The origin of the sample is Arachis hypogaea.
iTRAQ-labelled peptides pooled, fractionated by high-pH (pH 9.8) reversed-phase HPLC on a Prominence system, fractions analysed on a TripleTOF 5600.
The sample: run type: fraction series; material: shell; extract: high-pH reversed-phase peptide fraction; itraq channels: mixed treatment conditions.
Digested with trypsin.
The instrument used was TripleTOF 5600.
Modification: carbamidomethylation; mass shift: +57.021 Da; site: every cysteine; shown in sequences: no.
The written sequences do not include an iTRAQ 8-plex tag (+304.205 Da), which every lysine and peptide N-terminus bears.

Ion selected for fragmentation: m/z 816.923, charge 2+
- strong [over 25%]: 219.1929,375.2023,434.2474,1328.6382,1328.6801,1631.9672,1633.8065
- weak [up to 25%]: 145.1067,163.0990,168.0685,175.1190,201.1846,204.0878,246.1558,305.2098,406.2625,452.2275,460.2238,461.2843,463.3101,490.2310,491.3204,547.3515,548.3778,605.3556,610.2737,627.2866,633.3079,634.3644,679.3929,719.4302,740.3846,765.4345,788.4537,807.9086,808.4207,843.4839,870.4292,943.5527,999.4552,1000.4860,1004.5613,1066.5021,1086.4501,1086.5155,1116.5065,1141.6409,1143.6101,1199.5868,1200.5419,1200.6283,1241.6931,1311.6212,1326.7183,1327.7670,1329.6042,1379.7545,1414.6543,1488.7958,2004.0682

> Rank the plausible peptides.
ELSMQIHDEAR, probability 99%

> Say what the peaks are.
175.1190 is y1, 246.1558 is y2, 375.2023 is y3, 406.2625 is a1, 434.2474 is b1, 460.2238 is int. LSMQ, 490.2310 is y4, 627.2866 is y5, 634.3644 is b3, 807.9086 is parent-H2O²⁺, 808.4207 is parent-NH3²⁺, 999.4552 is y8, 1086.5155 is y9, 1143.6101 is b7, 1199.5868 is y10

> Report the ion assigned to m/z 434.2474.
Peak m/z 434.2474 -> b1: the first residue (E), charge 1+.